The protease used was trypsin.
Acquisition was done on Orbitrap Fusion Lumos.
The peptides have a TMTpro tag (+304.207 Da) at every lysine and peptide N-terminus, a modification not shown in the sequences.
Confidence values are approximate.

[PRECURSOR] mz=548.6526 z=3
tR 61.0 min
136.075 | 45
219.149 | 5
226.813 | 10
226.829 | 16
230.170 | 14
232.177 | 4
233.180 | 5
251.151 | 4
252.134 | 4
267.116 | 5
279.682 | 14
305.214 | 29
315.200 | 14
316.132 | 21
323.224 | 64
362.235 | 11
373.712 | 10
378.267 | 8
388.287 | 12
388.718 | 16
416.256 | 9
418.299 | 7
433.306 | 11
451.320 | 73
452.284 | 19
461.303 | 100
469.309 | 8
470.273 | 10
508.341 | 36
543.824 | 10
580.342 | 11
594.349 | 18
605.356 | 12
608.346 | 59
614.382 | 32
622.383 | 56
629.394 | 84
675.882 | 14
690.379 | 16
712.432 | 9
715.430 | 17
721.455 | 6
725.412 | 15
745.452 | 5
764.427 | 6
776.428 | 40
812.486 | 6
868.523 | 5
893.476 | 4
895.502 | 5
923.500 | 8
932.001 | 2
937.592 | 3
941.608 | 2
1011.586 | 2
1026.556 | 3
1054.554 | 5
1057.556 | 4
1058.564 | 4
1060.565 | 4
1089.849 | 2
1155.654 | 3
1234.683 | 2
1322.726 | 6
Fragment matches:
451.320 → y(1) +K
508.341 → y(2) +G
622.383 → y(3) +N
721.455 → y(4) +V
868.523 → y(5) +F
362.235 → b(1) +G
461.303 → b(2) +V
629.394 → b(4) +PA
776.428 → b(5) +M(ox)
923.500 → b(6) +F
605.356 → y(3)-NH3
712.432 → b(5)-CH4SO
433.306 → a(2)
895.502 → a(6)
316.132 → internal PAM(ox)
305.214 → whole tag
Interpretation: GVPAM(ox)FVNGK
Est. probability: 99%
Modifications: oxidation on M5
Bond coverage: 8 of 9
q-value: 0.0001
Order not shown by the fragments: P3-A4